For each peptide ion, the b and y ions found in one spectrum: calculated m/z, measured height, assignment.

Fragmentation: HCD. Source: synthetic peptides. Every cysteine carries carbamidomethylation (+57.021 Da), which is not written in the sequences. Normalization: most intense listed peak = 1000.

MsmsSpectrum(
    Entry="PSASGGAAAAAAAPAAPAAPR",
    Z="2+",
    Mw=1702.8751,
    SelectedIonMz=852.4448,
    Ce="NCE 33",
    mz=np.array([175.12, 185.09, 256.13, 272.17, 343.16, 343.21, 400.18, 457.20, 511.30, 528.24, 582.34, 599.28, 670.32, 741.35, 750.43, 812.39, 821.46, 883.43, 892.50, 954.46, 963.54, 1034.57, 1105.61, 1176.65, 1247.69, 1304.71, 1361.73, 1448.76, 1519.80]),
    intensity=np.array([58, 182, 189, 159, 207, 36, 57, 70, 373, 204, 80, 307, 225, 159, 1000, 124, 518, 101, 593, 103, 770, 849, 759, 499, 188, 168, 251, 152, 37]),
    ion=["y1", "b2", "b3", "y2", "b4", "y3", "b5", "b6", "y5", "b7", "y6", "b8", "b9", "b10", "y8", "b11", "y9", "b12", "y10", "b13", "y11", "y12", "y13", "y14", "y15", "y16", "y17", "y18", "y19"]
)

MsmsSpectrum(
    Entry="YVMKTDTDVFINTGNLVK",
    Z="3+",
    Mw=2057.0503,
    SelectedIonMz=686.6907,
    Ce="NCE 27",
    mz=np.array([147.11, 246.18, 263.14, 359.27, 429.76, 477.72, 503.29, 522.27, 527.25, 530.33, 600.78, 631.38, 657.33, 738.35, 745.42, 858.50, 898.47, 906.95, 954.42, 1005.57, 1053.49, 1200.56]),
    intensity=np.array([139, 73, 149, 26, 46, 83, 59, 16, 94, 148, 48, 232, 19, 21, 1000, 446, 130, 54, 478, 238, 627, 391]),
    ion=["y1", "y2", "b2", "y3", "y8^2", "b8^2", "y9^2", "b4", "b9^2", "y5", "b10^2", "y6", "b11^2", "b6", "y7", "y8", "y16^2", "b16^2", "b8", "y9", "b9", "b10"]
)

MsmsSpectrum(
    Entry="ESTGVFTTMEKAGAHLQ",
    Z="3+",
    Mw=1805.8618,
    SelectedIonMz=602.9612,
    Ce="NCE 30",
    mz=np.array([147.08, 217.08, 260.16, 362.71, 375.15, 397.22, 427.23, 468.26, 492.75, 525.28, 543.27, 593.80, 596.32, 667.33, 716.87, 724.41, 745.38, 795.90, 839.42, 853.45, 984.49, 1085.54, 1186.59, 1333.66]),
    intensity=np.array([525, 70, 161, 31, 14, 101, 18, 18, 58, 125, 193, 337, 135, 1000, 160, 100, 323, 124, 44, 108, 78, 89, 42, 18]),
    ion=["y1", "b2", "y2", "y7^2", "b4", "y3", "y8^2", "y4", "y9^2", "y5", "y10^2", "y11^2", "y6", "y12^2", "y13^2", "y7", "y14^2", "y15^2", "y16^2", "y8", "y9", "y10", "y11", "y12"]
)

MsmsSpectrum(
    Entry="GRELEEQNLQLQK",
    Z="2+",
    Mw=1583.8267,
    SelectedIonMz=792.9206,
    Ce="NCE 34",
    mz=np.array([147.11, 214.13, 275.17, 343.17, 357.67, 388.26, 421.70, 456.26, 478.73, 516.31, 535.27, 585.30, 599.30, 629.40, 655.84, 714.34, 743.44, 842.40, 871.50, 956.44, 1000.54, 1069.53, 1129.58, 1197.59, 1310.67, 1438.73]),
    intensity=np.array([304, 67, 256, 81, 78, 329, 73, 146, 291, 95, 317, 354, 66, 52, 51, 378, 16, 402, 22, 1000, 25, 561, 22, 906, 358, 148]),
    ion=["y1", "b2", "y2", "b3", "b6^2", "y3", "b7^2", "b4", "b8^2", "y4", "b9^2", "b5", "b10^2", "y5", "b11^2", "b6", "y6", "b7", "y7", "b8", "y8", "b9", "y9", "b10", "b11", "b12"]
)

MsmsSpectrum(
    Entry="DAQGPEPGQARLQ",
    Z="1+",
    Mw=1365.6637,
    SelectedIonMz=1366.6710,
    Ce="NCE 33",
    mz=np.array([260.16, 315.13, 372.15, 416.26, 469.20, 487.30, 598.25, 615.36, 672.38, 769.43, 880.38, 951.42, 995.53, 1052.55, 1107.52, 1180.61, 1220.60, 1251.64]),
    intensity=np.array([15, 13, 32, 36, 9, 52, 39, 24, 8, 1000, 36, 25, 58, 69, 94, 27, 81, 875]),
    ion=["y2", "b3", "b4", "y3", "b5", "y4", "b6", "y5", "y6", "y7", "b9", "b10", "y9", "y10", "b11", "y11", "b12", "y12"]
)

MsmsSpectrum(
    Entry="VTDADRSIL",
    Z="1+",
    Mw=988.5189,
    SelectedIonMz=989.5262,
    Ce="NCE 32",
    mz=np.array([316.15, 488.32, 502.21, 658.32, 674.38, 745.35, 789.41, 858.43]),
    intensity=np.array([78, 469, 86, 257, 1000, 109, 60, 83]),
    ion=["b3", "y4", "b5", "b6", "y6", "b7", "y7", "b8"]
)